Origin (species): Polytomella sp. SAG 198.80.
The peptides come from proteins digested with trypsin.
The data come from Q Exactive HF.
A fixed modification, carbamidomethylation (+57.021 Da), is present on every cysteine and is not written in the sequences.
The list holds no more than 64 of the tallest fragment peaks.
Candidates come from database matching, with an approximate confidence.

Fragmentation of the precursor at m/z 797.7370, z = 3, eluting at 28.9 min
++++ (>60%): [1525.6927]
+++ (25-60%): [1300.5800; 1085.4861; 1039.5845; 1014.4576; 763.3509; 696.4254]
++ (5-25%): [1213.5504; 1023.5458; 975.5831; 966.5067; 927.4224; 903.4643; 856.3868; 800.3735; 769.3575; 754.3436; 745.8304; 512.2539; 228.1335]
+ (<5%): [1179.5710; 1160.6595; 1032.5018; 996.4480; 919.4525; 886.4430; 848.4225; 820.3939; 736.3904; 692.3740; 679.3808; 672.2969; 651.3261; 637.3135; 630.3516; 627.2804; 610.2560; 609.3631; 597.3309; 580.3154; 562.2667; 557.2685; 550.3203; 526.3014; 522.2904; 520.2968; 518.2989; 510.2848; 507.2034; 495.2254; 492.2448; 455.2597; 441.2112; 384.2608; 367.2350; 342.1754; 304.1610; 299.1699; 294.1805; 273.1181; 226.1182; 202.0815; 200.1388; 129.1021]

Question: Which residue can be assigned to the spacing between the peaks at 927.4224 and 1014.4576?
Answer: Gap of 87.0352 observed, consistent with residue mass 87.0320 for serine (S).

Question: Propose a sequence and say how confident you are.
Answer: NLNLAAVGLPQSQASASAADAHER
Confidence: 99%

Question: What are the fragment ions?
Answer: a2 at 200.1388, int PQ at 226.1182, b2 at 228.1335, int NLA at 299.1699, y2 at 304.1610, b3 at 342.1754, int VGLP at 367.2350, b4 at 455.2597, y4-NH3 at 495.2254, y4 at 512.2539, b5 at 526.3014, b6 at 597.3309, y5-NH3 at 610.2560, y5 at 627.2804, b7-NH3 at 679.3808, b8-NH3 at 736.3904, y15-H2O^2 at 754.3436, y15^2 at 763.3509, y7 at 769.3575, y8 at 856.3868, y9 at 927.4224, y10-H2O at 996.4480, y10 at 1014.4576, y11 at 1085.4861, y12 at 1213.5504, y13 at 1300.5800, y15 at 1525.6927

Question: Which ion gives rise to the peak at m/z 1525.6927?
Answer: Ion: y15. m/z: 1525.6927. Corresponds to the last 15 residues (PQSQASASAADAHER), charge 1+.

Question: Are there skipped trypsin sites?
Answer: Missed sites: 0.